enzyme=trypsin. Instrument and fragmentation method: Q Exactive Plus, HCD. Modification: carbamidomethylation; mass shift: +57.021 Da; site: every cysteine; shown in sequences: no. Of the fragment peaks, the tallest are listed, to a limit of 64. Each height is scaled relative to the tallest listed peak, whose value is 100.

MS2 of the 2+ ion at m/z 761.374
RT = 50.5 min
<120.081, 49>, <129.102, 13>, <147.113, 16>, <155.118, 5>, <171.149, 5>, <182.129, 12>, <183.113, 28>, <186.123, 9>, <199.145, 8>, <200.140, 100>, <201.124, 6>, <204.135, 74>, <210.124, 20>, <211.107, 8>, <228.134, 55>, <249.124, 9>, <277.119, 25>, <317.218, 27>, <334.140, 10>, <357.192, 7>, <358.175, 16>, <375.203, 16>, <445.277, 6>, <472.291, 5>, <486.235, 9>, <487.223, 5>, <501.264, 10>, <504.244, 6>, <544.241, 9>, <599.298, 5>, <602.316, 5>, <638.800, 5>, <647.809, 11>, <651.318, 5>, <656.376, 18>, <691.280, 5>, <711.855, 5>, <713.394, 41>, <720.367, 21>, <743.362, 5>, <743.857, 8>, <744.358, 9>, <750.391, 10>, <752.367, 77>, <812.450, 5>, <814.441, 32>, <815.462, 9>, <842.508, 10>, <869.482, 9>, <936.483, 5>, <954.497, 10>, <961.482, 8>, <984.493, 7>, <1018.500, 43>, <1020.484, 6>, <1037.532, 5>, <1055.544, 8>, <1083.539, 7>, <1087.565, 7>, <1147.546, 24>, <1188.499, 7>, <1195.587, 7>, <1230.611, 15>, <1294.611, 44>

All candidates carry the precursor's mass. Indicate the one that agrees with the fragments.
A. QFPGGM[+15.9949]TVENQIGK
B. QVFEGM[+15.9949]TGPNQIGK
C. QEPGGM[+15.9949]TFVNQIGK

The answer is QVFEGM[+15.9949]TGPNQIGK, option B.

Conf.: very high, 99%
Fragment matches:
mz,ion
200.140,a2
752.367,precursor-H2O(2+)
204.135,y2
228.134,b2
120.081,imm. F
1294.611,y12
1018.500,y10
713.394,y7
814.441,y8
317.218,y3
277.119,int. FE
1147.546,y11
210.124,b2-H2O
656.376,y6
375.203,b3
358.175,b3-NH3
147.113,y1
1230.611,y12-CH4SO
129.102,y1-H2O
647.809,y12(2+)
954.497,y10-CH4SO
334.140,int. FEG
186.123,y2-H2O
544.241,b5-NH3
249.124,int. FE-CO
486.235,b4-H2O
961.482,y9
211.107,b2-NH3
357.192,b3-H2O
1083.539,y11-CH4SO
1188.499,b11-NH3
504.244,b4
445.277,y4
691.280,b6-NH3
638.800,y12-H2O(2+)
487.223,b4-NH3